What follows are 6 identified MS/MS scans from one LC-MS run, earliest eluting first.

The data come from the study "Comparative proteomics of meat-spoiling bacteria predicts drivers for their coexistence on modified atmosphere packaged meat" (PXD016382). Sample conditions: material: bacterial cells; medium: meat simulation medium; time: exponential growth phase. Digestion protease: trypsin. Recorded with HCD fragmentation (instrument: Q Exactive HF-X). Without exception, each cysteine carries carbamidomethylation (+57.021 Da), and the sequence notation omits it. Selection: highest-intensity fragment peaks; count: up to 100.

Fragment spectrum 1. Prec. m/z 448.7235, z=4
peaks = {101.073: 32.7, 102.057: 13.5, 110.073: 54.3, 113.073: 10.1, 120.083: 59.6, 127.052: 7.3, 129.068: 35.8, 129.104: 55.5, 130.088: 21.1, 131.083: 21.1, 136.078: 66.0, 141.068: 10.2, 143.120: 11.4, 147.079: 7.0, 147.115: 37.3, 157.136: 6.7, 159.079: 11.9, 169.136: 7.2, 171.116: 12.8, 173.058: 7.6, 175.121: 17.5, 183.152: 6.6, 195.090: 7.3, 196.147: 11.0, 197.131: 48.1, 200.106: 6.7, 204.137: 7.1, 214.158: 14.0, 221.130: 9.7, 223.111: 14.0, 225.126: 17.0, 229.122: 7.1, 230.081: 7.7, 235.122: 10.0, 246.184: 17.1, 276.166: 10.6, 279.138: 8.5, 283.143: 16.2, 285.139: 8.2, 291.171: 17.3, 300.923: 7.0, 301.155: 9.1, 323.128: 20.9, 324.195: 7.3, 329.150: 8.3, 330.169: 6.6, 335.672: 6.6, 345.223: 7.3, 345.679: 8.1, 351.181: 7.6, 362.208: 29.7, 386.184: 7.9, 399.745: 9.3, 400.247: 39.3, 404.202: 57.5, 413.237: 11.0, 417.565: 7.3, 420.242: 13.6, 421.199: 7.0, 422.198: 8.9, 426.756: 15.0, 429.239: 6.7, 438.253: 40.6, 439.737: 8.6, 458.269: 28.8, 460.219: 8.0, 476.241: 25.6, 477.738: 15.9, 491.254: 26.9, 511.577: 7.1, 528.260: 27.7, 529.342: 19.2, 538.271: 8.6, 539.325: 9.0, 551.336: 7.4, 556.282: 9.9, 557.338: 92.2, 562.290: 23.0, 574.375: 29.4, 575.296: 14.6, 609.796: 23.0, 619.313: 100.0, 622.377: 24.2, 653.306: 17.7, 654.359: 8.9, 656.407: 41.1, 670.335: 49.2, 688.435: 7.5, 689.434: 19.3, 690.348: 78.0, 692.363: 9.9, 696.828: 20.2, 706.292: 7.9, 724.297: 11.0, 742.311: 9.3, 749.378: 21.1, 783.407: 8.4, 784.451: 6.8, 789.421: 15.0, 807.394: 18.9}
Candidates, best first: {"QLGTSSYTFHGAEHTR": 0.99}
Modifications: none
Monoisotopic mass: 1790.8336 Da
Cleavages seen: 10 of 15
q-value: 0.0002
Interpreted peaks: y(1)+ +R (175.121) | y(2)+ +T (276.166) | y(3)+ +H (413.237) | y(6)+ +GAE (670.335) | y(6)++ (335.672) | y(7)+ +H (807.394) | y(7)++ (404.202) | y(8)++ +F (477.738) | y(9)++ +T (528.260) | y(10)++ +Y (609.796) | y(11)++ +S (653.306) | y(12)++ +S (696.828) | b(2)-NH3+ (225.126) | b(6)-H2O+ (556.282) | a(1)+ (101.073) | a(2)+ (214.158) | imm E (102.057) | imm H (110.073) | imm F (120.083) | imm Y (136.078)
Looks chimeric with: KTDLVVAGAEAGSK (3+), giving y(1)+ (147.115) | y(3)+ (291.171) | y(4)+ (362.208) | b(4)+ (458.269) | y(5)+ (491.254) | b(5)+ (557.338) | y(6)+ (562.290) | y(7)+ (619.313) | b(6)+ (656.407) | y(8)+ (690.348) | y(9)+ (789.421)

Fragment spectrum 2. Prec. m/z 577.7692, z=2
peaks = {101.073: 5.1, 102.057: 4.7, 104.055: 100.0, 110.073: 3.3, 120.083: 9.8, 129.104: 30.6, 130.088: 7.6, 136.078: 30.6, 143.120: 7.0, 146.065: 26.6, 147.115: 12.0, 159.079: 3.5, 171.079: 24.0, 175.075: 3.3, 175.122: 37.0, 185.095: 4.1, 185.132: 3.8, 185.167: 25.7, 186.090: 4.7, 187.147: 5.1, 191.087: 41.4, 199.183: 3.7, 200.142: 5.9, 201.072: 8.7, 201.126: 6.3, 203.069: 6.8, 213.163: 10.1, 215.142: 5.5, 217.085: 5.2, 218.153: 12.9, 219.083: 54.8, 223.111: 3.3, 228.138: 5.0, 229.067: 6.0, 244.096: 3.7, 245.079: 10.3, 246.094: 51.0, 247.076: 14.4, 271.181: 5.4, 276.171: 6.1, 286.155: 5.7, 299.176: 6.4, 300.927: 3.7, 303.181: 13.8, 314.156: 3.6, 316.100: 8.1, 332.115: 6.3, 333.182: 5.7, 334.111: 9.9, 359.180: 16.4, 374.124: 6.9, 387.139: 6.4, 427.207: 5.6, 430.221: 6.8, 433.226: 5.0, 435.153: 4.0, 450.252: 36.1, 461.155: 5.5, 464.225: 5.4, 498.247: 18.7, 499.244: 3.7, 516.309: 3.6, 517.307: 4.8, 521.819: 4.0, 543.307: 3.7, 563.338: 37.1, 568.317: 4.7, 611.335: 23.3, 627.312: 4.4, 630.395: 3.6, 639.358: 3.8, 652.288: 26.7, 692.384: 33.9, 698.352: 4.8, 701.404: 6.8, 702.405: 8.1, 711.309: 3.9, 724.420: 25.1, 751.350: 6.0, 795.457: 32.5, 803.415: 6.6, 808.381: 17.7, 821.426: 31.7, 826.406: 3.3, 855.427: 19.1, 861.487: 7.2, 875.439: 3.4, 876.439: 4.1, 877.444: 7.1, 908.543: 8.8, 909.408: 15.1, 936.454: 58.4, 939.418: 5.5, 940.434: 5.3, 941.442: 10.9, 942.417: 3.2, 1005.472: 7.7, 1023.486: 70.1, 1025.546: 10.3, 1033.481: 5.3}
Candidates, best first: {"MSDEELFQR": 0.99}
Modifications: none
Monoisotopic mass: 1153.5074 Da
Cleavages seen: 8 of 8
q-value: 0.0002
Interpreted peaks: y(1)+ +R (175.122) | y(2)+ +Q (303.181) | y(3)+ +F (450.252) | y(4)+ +L (563.338) | y(5)+ +E (692.384) | y(6)+ +E (821.426) | y(7)+ +D (936.454) | y(8)+ +S (1023.486) | b(2)+ +MS (219.083) | b(3)+ +D (334.111) | y(2)-NH3+ (286.155) | y(3)-NH3+ (433.226) | y(6)-H2O+ (803.415) | y(8)-H2O+ (1005.472) | b(2)-H2O+ (201.072) | b(3)-H2O+ (316.100) | a(2)+ (191.087) | int SD-CO (175.075) | int SD (203.069) | int DE-CO (217.085) | int DE (245.079) | int SDE (332.115) | int DEE (374.124) | int SDEE (461.155) | imm Q (101.073) | imm E (102.057) | imm M (104.055) | imm F (120.083)
Looks chimeric with: DMTGVGMMDAK (2+), giving y(1)+ (147.115) | y(2)+ (218.153) | b(2)+ (247.076) | y(3)+ (333.182) | y(4)+ (464.225) | y(6)+ (652.288) | y(8)+ (808.381)

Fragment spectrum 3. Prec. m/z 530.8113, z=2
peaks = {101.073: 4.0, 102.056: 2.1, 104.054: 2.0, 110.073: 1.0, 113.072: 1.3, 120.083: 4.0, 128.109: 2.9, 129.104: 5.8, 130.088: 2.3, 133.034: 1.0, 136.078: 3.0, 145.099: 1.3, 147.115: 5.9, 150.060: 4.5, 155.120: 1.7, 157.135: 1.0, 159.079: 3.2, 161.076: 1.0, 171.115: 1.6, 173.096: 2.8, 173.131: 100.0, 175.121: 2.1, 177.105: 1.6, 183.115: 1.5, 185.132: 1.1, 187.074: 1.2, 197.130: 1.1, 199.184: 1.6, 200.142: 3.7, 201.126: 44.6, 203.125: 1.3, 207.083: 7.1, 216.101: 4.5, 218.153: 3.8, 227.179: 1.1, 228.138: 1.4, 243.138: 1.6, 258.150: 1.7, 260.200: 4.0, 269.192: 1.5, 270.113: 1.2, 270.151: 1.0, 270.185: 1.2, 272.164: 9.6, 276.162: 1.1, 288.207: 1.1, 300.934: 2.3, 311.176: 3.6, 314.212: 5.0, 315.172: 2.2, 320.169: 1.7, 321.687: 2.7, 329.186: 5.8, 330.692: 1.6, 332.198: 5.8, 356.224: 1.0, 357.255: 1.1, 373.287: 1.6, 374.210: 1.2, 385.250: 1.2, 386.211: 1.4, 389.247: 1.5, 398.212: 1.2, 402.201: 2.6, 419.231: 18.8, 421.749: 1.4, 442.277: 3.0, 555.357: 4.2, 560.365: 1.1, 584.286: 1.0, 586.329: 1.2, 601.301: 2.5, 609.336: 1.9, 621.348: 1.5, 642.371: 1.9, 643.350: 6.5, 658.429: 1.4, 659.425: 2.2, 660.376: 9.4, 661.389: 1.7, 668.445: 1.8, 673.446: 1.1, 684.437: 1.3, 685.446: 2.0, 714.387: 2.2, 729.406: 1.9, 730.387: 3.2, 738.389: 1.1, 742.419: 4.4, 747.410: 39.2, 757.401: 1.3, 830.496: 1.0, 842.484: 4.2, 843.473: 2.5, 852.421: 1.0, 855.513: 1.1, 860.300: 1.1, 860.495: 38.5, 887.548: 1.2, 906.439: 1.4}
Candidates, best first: {"SILSQISNAK": 0.99}
Modifications: none
Monoisotopic mass: 1059.5924 Da
Cleavages seen: 7 of 9
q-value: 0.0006
Interpreted peaks: y(1)+ +K (147.115) | y(2)+ +A (218.153) | y(3)+ +N (332.198) | y(4)+ +S (419.231) | y(6)+ +QI (660.376) | y(6)++ (330.692) | y(7)+ +S (747.410) | y(7)++ (374.210) | y(8)+ +L (860.495) | b(2)+ +SI (201.126) | b(3)+ +L (314.212) | b(8)+ (843.473) | y(1)-H2O+ (129.104) | y(1)-NH3+ (130.088) | y(3)-NH3+ (315.172) | y(4)-NH3+ (402.201) | y(5)-NH3++ (258.150) | y(6)-H2O+ (642.371) | y(6)-NH3+ (643.350) | y(6)-H2O++ (321.687) | y(7)-H2O+ (729.406) | y(7)-NH3+ (730.387) | y(8)-H2O+ (842.484) | y(8)-H2O++ (421.749) | b(2)-H2O+ (183.115) | a(2)+ (173.131) | int IL-CO (199.184) | int SQ (216.101) | int IL (227.179) | int LSQ-H2O (311.176) | int LSQ (329.186) | int ISNA (386.211) | imm Q (101.073)
Looks chimeric with: KAIEILANEGYLEK (3+), giving b(2)+ (200.142) | y(3)+ (389.247) | b(5)+ (555.357) | y(5)+ (609.336) | b(6)+ (668.445) | y(7)+ (852.421)

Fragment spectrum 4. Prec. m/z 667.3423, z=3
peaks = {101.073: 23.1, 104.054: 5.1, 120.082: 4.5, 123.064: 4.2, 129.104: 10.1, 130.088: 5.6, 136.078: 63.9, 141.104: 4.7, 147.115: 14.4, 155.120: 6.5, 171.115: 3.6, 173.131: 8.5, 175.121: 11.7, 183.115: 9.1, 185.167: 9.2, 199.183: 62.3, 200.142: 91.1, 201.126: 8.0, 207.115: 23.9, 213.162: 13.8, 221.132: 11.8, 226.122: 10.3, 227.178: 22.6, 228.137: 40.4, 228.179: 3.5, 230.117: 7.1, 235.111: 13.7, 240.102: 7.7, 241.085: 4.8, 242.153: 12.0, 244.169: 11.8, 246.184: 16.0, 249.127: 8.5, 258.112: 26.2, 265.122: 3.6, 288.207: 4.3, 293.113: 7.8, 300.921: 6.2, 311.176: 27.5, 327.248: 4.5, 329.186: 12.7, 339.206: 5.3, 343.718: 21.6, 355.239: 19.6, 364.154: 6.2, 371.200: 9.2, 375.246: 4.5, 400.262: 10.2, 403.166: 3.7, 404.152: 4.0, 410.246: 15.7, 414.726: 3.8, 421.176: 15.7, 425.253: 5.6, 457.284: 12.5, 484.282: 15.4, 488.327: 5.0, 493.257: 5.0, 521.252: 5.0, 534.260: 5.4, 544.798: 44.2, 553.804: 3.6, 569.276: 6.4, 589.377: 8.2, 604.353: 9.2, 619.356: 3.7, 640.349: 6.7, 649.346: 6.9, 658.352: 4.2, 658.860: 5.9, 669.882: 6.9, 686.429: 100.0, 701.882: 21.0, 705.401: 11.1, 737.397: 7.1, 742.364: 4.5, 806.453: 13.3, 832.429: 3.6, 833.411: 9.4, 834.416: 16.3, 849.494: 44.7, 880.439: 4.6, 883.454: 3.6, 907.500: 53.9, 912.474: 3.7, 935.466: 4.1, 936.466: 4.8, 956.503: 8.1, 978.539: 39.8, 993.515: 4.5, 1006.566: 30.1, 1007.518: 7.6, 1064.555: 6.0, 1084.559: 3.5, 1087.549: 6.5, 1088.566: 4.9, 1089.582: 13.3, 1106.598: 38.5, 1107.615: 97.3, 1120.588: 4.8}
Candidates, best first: {"YAYEAPQLALM[Oxidation]DSDLKR": 0.90}
Modifications: oxidation on M11
Monoisotopic mass: 1998.9721 Da
Cleavages seen: 7 of 16
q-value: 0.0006
Interpreted peaks: y(1)+ +R (175.121) | y(7)+ (880.439) | y(8)+ +L (993.515) | y(9)+ +A (1064.555) | y(12)++ +PQL (701.882) | y(13)++ +A (737.397) | y(15)++ +YE (883.454) | b(2)+ +YA (235.111) | b(8)+ (936.466) | b(10)+ +AL (1120.588) | y(3)-NH3++ (200.142) | y(12)-CH4SO++ (669.882) | a(2)+ (207.115) | imm Q (101.073) | imm M (104.054) | imm Y (136.078)
Looks chimeric with: NITVTTTFGPGVK (2+), giving y(1)+ (147.115) | b(2)+ (228.137) | y(2)+ (246.184) | b(3)+ (329.186) | y(4)+ (400.262) | y(5)+ (457.284) | y(6)+ (604.353) | y(7)+ (705.401) | y(8)+ (806.453) | y(9)+ (907.500) | y(10)+ (1006.566) | y(11)+ (1107.615)

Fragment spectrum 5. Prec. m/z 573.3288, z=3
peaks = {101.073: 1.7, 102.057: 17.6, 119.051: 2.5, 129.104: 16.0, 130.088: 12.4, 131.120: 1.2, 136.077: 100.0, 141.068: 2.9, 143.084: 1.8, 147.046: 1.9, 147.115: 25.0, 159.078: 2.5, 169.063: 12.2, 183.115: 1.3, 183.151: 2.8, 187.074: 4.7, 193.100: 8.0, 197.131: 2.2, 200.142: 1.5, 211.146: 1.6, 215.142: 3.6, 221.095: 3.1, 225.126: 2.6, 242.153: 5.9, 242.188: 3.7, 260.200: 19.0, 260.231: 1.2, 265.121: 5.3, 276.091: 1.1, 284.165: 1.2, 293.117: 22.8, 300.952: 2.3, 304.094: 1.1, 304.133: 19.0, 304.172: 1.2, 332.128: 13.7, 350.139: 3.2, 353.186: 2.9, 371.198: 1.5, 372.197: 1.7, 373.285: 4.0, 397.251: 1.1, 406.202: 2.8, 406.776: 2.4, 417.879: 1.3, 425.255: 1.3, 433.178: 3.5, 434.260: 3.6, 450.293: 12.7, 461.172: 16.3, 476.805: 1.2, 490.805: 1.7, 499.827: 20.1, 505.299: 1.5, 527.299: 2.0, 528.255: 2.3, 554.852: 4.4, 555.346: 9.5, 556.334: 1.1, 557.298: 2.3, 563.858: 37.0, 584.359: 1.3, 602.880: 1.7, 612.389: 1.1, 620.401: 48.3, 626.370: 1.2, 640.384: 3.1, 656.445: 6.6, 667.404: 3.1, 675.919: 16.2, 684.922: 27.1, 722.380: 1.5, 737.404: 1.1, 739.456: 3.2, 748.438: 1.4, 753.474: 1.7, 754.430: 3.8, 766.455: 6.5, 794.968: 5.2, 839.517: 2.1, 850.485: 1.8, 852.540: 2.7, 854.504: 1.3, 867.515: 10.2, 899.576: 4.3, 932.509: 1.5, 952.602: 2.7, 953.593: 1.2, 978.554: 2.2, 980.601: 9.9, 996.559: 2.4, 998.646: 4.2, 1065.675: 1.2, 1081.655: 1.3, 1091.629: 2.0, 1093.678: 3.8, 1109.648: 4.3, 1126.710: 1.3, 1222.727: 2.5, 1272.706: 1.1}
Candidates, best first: {"EGYELQVSRPSVILK": 0.99}
Modifications: none
Monoisotopic mass: 1716.9410 Da
Cleavages seen: 12 of 14
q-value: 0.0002
Interpreted peaks: y(1)+ +K (147.115) | y(2)+ +L (260.200) | y(3)+ +I (373.285) | y(6)+ +PSV (656.445) | y(7)++ +R (406.776) | y(8)+ +S (899.576) | y(8)++ (450.293) | y(9)+ +V (998.646) | y(9)++ (499.827) | y(10)+ +Q (1126.710) | y(10)++ (563.858) | y(11)++ +L (620.401) | y(12)++ +E (684.922) | y(13)++ +Y (766.455) | y(14)++ +G (794.968) | b(2)+ +EG (187.074) | b(3)+ +Y (350.139) | y(1)-H2O+ (129.104) | y(1)-NH3+ (130.088) | y(2)-H2O+ (242.188) | y(10)-H2O++ (554.852) | y(10)-NH3++ (555.346) | y(12)-H2O++ (675.919) | b(2)-H2O+ (169.063) | b(3)-H2O+ (332.128) | b(4)-H2O+ (461.172) | a(1)+ (102.057) | a(2)+ (159.078) | int GY-CO (193.100) | int GY (221.095) | int LQ (242.153) | int YE-CO (265.121) | int PSV (284.165) | int YE (293.117) | int ELQ-H2O (353.186) | int ELQ (371.198) | int PSVI (397.251) | int YEL (406.202) | imm Q (101.073) | imm Y (136.077)

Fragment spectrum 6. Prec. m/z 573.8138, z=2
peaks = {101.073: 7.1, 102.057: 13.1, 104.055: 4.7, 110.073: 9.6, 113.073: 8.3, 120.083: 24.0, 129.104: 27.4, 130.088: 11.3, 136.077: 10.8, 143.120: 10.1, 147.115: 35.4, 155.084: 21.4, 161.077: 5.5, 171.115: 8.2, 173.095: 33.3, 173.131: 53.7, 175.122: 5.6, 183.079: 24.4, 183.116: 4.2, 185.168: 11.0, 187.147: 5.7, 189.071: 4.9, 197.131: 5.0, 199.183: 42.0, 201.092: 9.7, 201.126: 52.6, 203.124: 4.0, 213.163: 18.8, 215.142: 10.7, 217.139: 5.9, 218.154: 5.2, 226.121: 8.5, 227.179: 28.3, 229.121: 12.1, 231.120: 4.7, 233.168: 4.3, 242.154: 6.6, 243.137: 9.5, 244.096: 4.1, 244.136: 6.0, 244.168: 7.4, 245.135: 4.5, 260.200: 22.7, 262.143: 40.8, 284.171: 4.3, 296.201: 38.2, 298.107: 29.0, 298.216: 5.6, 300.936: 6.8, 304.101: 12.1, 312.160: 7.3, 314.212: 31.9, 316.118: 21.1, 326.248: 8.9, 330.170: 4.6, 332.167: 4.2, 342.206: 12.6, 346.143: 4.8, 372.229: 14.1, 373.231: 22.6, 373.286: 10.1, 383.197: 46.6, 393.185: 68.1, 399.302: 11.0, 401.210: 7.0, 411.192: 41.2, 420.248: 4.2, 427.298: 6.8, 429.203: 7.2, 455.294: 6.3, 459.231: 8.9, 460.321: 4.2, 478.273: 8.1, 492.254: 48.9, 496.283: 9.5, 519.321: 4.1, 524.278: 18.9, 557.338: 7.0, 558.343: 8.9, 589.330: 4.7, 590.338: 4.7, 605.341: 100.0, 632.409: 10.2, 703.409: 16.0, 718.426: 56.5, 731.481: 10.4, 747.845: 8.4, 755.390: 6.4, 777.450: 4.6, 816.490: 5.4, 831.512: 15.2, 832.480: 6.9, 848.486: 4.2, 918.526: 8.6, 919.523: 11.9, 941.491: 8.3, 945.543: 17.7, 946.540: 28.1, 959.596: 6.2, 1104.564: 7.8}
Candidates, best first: {"EADLILVMDK": 0.99}
Modifications: none
Monoisotopic mass: 1145.6002 Da
Cleavages seen: 8 of 9
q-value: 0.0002
Interpreted peaks: y(1)+ +K (147.115) | y(2)+ +D (262.143) | y(3)+ +M (393.185) | y(4)+ +V (492.254) | y(5)+ +L (605.341) | y(6)+ +I (718.426) | y(7)+ +L (831.512) | y(8)+ +D (946.540) | b(2)+ +EA (201.092) | b(3)+ +D (316.118) | b(4)+ +L (429.203) | y(1)-H2O+ (129.104) | y(1)-NH3+ (130.088) | b(2)-H2O+ (183.079) | b(3)-H2O+ (298.107) | b(4)-H2O+ (411.192) | b(5)-H2O+ (524.278) | a(1)+ (102.057) | a(2)+ (173.095) | a(4)+ (401.210) | int ILV (326.248) | int DLI (342.206) | int DLIL (455.294) | int LVMD (459.231) | imm M (104.055)